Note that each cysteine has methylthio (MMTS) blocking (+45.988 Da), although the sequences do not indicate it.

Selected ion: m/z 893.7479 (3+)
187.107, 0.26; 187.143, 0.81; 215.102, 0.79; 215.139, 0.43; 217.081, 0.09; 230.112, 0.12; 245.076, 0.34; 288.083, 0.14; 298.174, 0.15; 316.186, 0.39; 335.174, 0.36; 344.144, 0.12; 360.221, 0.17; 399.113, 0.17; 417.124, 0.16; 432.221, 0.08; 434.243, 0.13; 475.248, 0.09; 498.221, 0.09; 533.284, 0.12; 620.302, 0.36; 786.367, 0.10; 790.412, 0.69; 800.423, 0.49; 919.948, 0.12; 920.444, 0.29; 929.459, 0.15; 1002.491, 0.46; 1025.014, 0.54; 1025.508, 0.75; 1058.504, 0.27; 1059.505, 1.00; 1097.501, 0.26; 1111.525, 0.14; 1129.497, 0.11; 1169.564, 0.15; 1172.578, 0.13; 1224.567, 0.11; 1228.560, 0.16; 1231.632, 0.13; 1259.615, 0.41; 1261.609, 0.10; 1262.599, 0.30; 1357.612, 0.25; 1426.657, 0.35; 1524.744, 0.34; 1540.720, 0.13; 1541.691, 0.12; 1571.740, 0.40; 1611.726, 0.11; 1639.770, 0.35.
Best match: VDEN(+0.98)GDPIWQHQSLGPDGLGEVGMK
Match probability: 0.85
Other contenders: VDENGDPIWQ(+0.98)HQSLGPDGLGEVGMK (prob. 0.10)
The doubt is over which residue is modified.
Modified residues: deamidation on N4 | Formula: C115H175N31O41S | Calculated mass: 2678.2282 Da | Explained intensity: 50% | Backbone bonds with an ion: 12 of 24 | Observed mass: 2678.222 Da | Order not shown by the fragments: V1-D2, N4-D6, P7-I8, W9-Q10, H11-Q12, S13-L14, P16-D17, G18-L19, G20-E21, G23-K25
Peak labels (best match): a2 = 187.11, b2 = 215.10, internal-DE-CO = 217.08, internal-DE = 245.08, internal-N(+0.98)GD = 288.08, y3 = 335.17, b3 = 344.14, internal-DEN(+0.98)G = 417.12, y4 = 434.24, y6 = 620.30, y8 = 790.41, y17²⁺ = 919.95, y10 = 1002.49, y19²⁺ = 1025.01, y19²⁺ M+1 = 1025.51, y11 = 1059.51, y23-NH3²⁺ = 1224.57, y13 = 1259.62, y15 = 1524.74

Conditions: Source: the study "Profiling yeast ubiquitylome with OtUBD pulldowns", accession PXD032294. Source organism: Saccharomyces cerevisiae. The sample: material: whole cell lysate, affinity pulldown eluate; medium: YPD; time: mid-exponential phase. Enzyme: trypsin. The data come from Q Exactive.